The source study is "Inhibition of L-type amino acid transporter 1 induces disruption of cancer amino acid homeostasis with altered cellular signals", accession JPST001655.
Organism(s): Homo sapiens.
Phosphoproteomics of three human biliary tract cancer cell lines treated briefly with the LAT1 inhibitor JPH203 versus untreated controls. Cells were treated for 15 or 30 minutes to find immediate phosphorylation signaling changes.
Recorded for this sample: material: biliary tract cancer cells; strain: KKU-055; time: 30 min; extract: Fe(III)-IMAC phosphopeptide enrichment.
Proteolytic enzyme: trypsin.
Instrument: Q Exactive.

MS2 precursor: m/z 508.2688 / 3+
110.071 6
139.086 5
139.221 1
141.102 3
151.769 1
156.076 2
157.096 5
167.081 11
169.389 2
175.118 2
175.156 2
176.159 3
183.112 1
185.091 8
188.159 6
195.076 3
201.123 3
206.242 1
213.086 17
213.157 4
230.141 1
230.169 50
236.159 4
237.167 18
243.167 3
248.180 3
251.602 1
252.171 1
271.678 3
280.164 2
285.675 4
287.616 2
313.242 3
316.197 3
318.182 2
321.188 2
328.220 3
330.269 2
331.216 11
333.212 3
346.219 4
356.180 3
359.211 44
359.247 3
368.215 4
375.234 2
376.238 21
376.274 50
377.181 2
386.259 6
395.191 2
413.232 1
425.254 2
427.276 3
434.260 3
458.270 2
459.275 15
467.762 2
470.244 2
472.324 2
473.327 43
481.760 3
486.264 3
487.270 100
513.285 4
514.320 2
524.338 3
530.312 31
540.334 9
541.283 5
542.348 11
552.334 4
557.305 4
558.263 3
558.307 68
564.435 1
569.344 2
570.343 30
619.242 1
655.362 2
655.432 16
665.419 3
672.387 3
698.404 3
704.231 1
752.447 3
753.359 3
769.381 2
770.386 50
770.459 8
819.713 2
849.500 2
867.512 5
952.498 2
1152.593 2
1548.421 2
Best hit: (+229.16)-EQAPDIS(+79.97)PK(+229.16)
Confidence in the match: secure
Modified residues: a TMT 6/10/11-plex tag on the N-terminus, phosphorylation on S7 and a TMT 6/10/11-plex tag on K9
Chemical formula: C58[13C]8H110N13[15N]2O23P
Mass error: +0.0 ppm
Bond coverage: 7 of 8
Protein: Probable helicase senataxin (SETX, Q7Z333)
Protein positions: 941-949
Peak annotations: 185.091 is internal PD-CO | 213.086 is internal PD | 230.169 is cleaved tag | 237.167 is y2++ | 271.678 is y3-H3PO4++ | 328.220 is y4-H3PO4++ | 331.216 is a1 | 359.211 is b1 | 359.247 is y1-NH3 | 376.274 is y1 | 434.260 is y6-H3PO4++ | 459.275 is a2 | 470.244 is b2-NH3 | 473.327 is y2 | 487.270 is b2 | 530.312 is a3 | 541.283 is b3-NH3 | 542.348 is y3-H3PO4 | 558.307 is b3 | 655.362 is b4 | 655.432 is y4-H3PO4 | 753.359 is b5-NH3 | 770.386 is b5 | 770.459 is y5-H3PO4 | 867.512 is y6-H3PO4 | 952.498 is b7-H3PO4